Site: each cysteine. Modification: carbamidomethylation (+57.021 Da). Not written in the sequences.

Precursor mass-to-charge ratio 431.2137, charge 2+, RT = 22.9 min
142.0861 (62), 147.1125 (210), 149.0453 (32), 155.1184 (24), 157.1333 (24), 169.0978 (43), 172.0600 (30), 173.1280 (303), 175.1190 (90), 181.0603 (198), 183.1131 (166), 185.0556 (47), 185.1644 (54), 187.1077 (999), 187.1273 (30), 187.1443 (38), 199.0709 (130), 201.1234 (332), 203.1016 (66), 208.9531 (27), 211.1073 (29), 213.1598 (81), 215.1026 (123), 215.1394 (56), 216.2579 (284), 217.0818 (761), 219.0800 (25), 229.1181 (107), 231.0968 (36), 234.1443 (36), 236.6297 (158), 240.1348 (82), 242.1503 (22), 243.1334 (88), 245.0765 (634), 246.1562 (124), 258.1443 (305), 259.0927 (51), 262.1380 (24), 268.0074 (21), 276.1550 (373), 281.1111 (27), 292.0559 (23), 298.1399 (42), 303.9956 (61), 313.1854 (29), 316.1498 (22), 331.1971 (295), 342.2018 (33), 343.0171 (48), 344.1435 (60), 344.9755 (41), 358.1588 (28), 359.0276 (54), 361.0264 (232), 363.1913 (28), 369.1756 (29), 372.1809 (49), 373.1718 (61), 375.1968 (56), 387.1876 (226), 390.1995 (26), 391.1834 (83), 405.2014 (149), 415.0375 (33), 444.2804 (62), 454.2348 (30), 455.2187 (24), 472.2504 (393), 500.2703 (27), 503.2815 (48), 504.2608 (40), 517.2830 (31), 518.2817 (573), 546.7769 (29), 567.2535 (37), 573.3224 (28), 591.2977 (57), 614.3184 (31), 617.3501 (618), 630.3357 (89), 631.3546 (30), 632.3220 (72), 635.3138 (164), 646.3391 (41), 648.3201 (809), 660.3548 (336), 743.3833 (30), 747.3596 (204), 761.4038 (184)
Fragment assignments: 147.1125 is y(1) +K; 276.1550 is y(2) +E; 405.2014 is y(3) +E; 518.2817 is y(4) +L; 617.3501 is y(5) +V; 245.0765 is b(2) +DE; 344.1435 is b(3) +V; 258.1443 is y(2)-H2O; 387.1876 is y(3)-H2O; 500.2703 is y(4)-H2O; 217.0818 is a(2); 316.1498 is a(3); 342.2018 is internal EVL
Peptide matches:
1) DEVLEEK, firm
PTMs: none | Chemical formula: C36H60N8O16 | Theoretical neutral mass: 860.4127 Da | Mass error: +0.1 ppm | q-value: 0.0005 | Source protein: Microtubule associated protein 1A (MAP1A, A0A3Q1M9Z4) | Position in protein: 1625-1631 | Residues the ladder does not order: D1-E2

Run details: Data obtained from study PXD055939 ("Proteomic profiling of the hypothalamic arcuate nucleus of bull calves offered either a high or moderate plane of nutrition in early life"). Species of origin: Bos taurus. Sample conditions: material: hypothalamic arcuate nucleus. The protein sample was treated with trypsin for digestion. Which instrument and fragmentation? Q Exactive HF and HCD.